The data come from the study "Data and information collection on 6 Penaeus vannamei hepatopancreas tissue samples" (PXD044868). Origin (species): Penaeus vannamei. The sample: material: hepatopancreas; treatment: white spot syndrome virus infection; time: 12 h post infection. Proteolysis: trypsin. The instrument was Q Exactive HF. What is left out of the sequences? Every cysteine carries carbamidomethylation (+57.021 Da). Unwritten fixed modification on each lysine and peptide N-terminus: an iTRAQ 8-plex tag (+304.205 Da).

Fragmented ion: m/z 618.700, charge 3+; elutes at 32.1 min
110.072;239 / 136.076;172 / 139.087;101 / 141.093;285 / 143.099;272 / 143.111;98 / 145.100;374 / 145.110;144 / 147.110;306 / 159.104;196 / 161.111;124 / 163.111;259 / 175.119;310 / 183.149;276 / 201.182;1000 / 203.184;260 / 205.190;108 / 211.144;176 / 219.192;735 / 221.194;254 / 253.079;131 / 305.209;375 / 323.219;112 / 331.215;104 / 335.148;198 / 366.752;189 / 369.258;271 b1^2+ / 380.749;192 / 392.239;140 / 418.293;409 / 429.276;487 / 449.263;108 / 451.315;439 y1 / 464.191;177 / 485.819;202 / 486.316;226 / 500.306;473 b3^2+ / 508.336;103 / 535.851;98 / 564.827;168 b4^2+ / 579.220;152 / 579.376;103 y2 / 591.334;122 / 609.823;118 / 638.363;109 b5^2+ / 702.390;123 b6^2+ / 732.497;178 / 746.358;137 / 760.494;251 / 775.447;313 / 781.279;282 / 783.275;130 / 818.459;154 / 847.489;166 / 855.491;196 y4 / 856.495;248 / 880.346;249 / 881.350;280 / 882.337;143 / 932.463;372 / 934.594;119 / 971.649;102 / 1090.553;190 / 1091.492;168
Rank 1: KFDEFQK 0.90
Elemental formula: C65[13C]21H136N19[15N]3O22
Explained intensity: 13%
Bonds covered: 5 of 6
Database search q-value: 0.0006
Neutral mass: 1853.078 Da